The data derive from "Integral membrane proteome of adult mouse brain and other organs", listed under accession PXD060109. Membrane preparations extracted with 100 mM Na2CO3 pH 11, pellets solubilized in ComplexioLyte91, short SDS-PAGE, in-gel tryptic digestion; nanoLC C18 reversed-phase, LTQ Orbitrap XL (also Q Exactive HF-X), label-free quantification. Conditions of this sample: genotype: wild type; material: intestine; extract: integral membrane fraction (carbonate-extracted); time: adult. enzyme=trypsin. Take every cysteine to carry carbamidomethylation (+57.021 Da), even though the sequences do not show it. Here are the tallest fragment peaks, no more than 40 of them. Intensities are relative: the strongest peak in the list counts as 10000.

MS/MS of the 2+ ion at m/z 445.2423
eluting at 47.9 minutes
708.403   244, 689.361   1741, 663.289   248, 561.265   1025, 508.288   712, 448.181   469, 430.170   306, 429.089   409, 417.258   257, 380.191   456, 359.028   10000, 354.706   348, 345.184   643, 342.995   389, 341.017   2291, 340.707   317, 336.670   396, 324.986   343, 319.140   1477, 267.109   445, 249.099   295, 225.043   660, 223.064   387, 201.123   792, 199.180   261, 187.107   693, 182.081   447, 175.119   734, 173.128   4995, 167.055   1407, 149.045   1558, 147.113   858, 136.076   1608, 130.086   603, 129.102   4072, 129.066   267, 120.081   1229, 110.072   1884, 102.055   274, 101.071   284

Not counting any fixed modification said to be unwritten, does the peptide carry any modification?
No, none.

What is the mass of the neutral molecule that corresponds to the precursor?
The neutral mass is 888.470 Da, from (m/z − 1.00728) × 2.

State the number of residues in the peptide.
7 amino acid residues.

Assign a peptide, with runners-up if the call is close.
SLKLEHY 99%

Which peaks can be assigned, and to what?
  182.08 y1
  319.14 y2
  448.18 y3
  561.27 y4
  689.36 y5
  345.18 y5(2+)
  201.12 b2
  708.40 b6
  354.71 b6(2+)
  430.17 y3-18
  336.67 y5-17(2+)
  173.13 a2
  380.19 internal LEH
  508.29 internal KLEH
  102.06 immonium E
  110.07 immonium H
  136.08 immonium Y